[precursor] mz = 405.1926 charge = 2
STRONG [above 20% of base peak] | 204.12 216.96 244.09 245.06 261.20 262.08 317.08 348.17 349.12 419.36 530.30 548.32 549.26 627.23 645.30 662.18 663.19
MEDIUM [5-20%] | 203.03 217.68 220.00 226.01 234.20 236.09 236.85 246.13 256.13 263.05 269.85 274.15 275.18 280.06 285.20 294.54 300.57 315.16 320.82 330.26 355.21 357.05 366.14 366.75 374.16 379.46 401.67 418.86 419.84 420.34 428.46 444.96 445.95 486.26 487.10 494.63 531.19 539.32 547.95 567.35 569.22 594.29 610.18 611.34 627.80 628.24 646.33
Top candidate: FNEASGGK 0.99
PTMs: none; Formula: C34H52N10O13; Calculated monoisotopic mass: 808.3715 Da; Precursor error: -1.1 ppm; Bonds covered: 6 of 7; Measured neutral mass: 808.371 Da; Specificity: one end was not made by the enzyme
Ions assigned: y2 204.12 | a2 234.20 | b2-H2O or y3-NH3 244.09 | b2-NH3 245.06 | y3 261.20 | y4 348.17 | b3-NH3 374.16 | y5 419.36 | y6 548.32 | y7 662.18

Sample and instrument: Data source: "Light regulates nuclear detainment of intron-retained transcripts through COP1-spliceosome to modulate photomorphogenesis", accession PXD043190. The material is from Arabidopsis thaliana. The sample: genotype: DCS5 overexpression (YFP tag); treatment: immunoprecipitation bait DCS5 (YFP tag). For digestion, trypsin was used. Setup: Orbitrap Fusion, HCD. Low-resolution MS/MS; allow 0.5 m/z on fragment masses.